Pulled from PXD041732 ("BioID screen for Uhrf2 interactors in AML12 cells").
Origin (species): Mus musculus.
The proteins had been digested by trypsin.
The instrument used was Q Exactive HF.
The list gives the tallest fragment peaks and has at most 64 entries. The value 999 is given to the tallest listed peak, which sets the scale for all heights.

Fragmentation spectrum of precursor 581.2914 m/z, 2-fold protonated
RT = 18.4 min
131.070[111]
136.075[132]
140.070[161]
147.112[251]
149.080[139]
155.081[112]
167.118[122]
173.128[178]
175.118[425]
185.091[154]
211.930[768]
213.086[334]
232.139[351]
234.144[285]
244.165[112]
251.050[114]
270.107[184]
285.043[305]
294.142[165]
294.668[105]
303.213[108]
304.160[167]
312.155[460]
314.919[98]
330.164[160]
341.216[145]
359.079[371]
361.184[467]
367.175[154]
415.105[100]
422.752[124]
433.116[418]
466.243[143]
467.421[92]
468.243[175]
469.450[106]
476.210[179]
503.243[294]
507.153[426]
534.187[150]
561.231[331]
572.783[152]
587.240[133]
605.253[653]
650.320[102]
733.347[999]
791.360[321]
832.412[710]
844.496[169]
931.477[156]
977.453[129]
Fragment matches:
y1 +R 175.118
y2 +G 232.139
y3 +E 361.184
y4 +D 476.210
y5 +E 605.253
y6 +K 733.347
y6++ 367.175
y7 +V 832.412
y8 +V 931.477
y8++ 466.243
b3 +ETV 330.164
y5-H2O 587.240
b2-H2O 213.086
b3-H2O 312.155
p-NH3++ 572.783
Likeliest peptide: ETVVKEDEGR, probability 0.99
Modified residues: none | Formula: C47H80N14O20 | Bond coverage: 8 of 9 | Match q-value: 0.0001 | Species: Mus musculus | Measured neutral mass: 1160.568 Da | Order not shown by the fragments: E1-T2